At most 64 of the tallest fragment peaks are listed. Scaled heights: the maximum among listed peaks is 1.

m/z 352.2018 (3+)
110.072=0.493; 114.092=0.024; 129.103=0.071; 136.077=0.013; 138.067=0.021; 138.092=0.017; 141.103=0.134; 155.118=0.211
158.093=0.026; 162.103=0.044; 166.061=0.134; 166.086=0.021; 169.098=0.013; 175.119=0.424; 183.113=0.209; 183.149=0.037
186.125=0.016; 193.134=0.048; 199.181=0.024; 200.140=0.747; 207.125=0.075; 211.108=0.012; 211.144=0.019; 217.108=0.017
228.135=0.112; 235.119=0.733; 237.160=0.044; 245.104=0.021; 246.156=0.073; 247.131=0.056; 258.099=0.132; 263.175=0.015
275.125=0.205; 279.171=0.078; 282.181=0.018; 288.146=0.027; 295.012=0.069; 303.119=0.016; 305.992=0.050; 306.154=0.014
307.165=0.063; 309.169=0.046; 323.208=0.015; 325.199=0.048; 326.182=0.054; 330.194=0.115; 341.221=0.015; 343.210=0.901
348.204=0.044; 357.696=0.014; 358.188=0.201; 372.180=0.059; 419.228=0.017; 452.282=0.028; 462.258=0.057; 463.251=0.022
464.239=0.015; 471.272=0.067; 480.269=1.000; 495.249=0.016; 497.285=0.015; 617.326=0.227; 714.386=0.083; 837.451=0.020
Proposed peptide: NILPHHPAR, 99%
Monoisotopic mass: 1053.5832 Da | Explained intensity: 75% | Precursor neutral mass: 1053.584 Da
Peak identities:
* 480.269 = y4+
* 343.210 = y3+
* 200.140 = a2+
* 235.119 = int. PH
* 110.072 = immonium H
* 175.119 = y1+
* 617.326 = y5+
* 275.125 = int. HH
* 141.103 = int. PA-CO
* 228.135 = b2+
* 714.386 = y6+
* 207.125 = int. PH-CO
* 246.156 = y2+
* 372.180 = int. PHH
* 462.258 = y4-H2O+
* 247.131 = int. HH-CO
* 326.182 = y3-NH3+
* 325.199 = y3-H2O+
* 309.169 = y5++
* 348.204 = int. LPH
* 183.149 = int. LP-CO
* 158.093 = y1-NH3+
* 211.144 = int. LP
* 323.208 = b3-H2O+
* 341.221 = b3+
* 357.696 = y6++
* 169.098 = int. PA
* 211.108 = b2-NH3+

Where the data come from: The sample material stems from Homo sapiens. Tandem mass spectra were obtained by HCD.